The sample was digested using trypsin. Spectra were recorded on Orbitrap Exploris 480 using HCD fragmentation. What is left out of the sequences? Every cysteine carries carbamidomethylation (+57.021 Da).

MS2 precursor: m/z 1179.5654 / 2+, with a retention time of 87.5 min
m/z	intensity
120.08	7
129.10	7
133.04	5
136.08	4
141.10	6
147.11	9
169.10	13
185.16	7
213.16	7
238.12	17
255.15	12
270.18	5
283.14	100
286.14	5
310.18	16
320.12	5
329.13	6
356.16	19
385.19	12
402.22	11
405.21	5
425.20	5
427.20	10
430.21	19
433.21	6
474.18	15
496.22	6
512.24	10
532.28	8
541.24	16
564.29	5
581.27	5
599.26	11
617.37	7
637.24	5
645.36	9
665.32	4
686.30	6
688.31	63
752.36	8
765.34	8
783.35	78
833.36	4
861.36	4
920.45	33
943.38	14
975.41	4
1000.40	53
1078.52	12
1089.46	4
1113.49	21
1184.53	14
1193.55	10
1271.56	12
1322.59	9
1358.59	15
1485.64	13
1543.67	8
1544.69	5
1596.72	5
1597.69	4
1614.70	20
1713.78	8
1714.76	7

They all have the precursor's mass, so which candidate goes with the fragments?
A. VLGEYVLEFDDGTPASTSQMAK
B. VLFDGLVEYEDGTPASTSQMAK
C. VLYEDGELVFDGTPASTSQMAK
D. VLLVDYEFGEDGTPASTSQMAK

Option B. The b and y ion matches total 9 for A, 14 for B, 8 for C and 9 for D.

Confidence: confident
Explained peaks:
y1 +K: 147.11
y5: 564.29
y6 +T: 665.32
y7 +S: 752.36
y9 +PA: 920.45
y11 +GT: 1078.52
y12 +D: 1193.55
y13 +E: 1322.59
y14 +Y: 1485.64
y15 +E: 1614.70
y16 +V: 1713.78
b2 +VL: 213.16
b5 +FDG: 532.28
b6 +L: 645.36
y1-H2O: 129.10
a2: 185.16
a6: 617.37
internal GLV: 270.18
internal DGL: 286.14
internal FDG: 320.12
internal LFDG: 433.21
imm(F): 120.08
imm(Y): 136.08